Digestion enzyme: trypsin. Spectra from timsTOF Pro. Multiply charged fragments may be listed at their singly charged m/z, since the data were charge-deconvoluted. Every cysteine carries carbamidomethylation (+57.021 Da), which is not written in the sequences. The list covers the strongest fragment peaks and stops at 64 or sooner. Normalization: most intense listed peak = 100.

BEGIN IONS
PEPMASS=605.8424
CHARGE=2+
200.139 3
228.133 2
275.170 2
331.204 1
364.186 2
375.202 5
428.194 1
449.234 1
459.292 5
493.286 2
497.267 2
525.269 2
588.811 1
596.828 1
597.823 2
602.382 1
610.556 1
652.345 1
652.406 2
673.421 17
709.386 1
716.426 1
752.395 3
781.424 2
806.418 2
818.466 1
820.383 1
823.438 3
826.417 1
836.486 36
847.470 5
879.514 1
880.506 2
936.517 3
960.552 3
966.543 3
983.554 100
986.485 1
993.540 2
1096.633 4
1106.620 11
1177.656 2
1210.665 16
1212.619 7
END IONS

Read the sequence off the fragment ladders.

The neutral mass calculated from the precursor m/z 605.8424 and charge 2+ is 1209.670 Da.

y series read C-terminus first; origin at water plus a proton (19.018):
y2 275.170: +256.152 = a gap that fits K + Q (order open)
y4 459.292: +184.122 = a gap that fits A + L/I (order open)
y ion 673.421: +214.129 = a gap that fits L/I + T (order open)
y ion 836.486: +163.065 = Y
y ion 983.554: +147.068 = F
y ion 1096.633: +113.079 = L/I
Whole peptide (MH+) minus the last y ion: 114.04 = N

b ladder, starting at 1.007 for a proton, read from the N-terminus:
b2 228.133: +227.126 = a gap that fits A + R, or L/I + N, or Q + V (order open)
b3 375.202: +147.069 = F
b ion 752.395: +377.193 = an unread stretch
b ion 823.438: +71.043 = A
b ion 936.517: +113.079 = L/I
What is left from the last b ion to MH+ less water: 256.15 = a gap that fits K + Q (order open)

From these steps alone: NLFY<gap 214.129>AL<gap 256.152>. L is written for L/I.

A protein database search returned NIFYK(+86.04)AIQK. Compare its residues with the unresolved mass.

214.129 = K(+86.04) (calculated 214.132)
256.152 = QK (calculated 256.154)
Its calculated mass is 1209.676 Da, and the precursor gives 1209.670.

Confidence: fairly confident
Fragment matches:
| m/z | ion |
|---|---|
| 200.139 | a2 |
| 228.133 | b2 |
| 275.170 | y2 |
| 375.202 | b3 |
| 459.292 | y4 |
| 525.269 | internal FYK(+86.04) |
| 673.421 | y5 |
| 752.395 | b5 |
| 823.438 | b6 |
| 836.486 | y6 |
| 936.517 | b7 |
| 983.554 | y7 |
| 1096.633 | y8 |